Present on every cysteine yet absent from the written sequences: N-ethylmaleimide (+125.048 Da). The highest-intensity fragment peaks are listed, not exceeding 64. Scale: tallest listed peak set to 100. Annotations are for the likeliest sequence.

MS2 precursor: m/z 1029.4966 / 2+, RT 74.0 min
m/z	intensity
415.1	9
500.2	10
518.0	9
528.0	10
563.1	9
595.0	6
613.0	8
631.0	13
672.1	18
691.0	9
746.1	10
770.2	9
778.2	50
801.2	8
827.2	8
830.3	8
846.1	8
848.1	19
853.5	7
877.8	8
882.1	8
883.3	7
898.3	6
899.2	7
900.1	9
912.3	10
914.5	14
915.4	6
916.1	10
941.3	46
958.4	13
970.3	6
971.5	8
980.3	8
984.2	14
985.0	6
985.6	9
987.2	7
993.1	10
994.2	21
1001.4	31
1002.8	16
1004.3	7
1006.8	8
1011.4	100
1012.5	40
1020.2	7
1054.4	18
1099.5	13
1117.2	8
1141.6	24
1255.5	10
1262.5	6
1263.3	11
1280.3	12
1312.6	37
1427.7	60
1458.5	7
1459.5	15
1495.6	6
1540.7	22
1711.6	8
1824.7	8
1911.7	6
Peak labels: 563.1 -> y5 | 691.0 -> y6 | 778.2 -> y7 | 941.3 -> y8 | 1054.4 -> y9 | 528.0 -> y9^2 | 1141.6 -> y10 | 1255.5 -> y11 | 1312.6 -> y12 | 1427.7 -> y13 | 1540.7 -> y14 | 827.2 -> y15^2 | 877.8 -> y16^2 | 518.0 -> b5 | 631.0 -> b6 | 746.1 -> b7 | 1004.3 -> b10 | 1117.2 -> b11 | 1280.3 -> b12 | 1495.6 -> b14 | 1711.6 -> b16 | 1911.7 -> b18 | 912.3 -> y17-18^2 | 500.2 -> b5-18 | 613.0 -> b6-18 | 899.2 -> b9-18 | 900.1 -> b9-17 | 987.2 -> b10-17 | 1099.5 -> b11-18 | 1262.5 -> b12-18 | 1020.2 -> p-18^2
Assignment: DTSTLIDGNSLYSQSELSK 99%
Modified residues: none; Molecular formula: C86H140N22O36; Theoretical neutral mass: 2056.9801 Da; Error: -0.7 ppm; Matched intensity: 49%; Order not fixed by the main ion series: D1-S3, S15-E16, L17-S18

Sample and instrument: Digestion protease: trypsin. Spectra were acquired by CID fragmentation; the instrument was Orbitrap Fusion Lumos. Fragment tolerance: 0.5 m/z.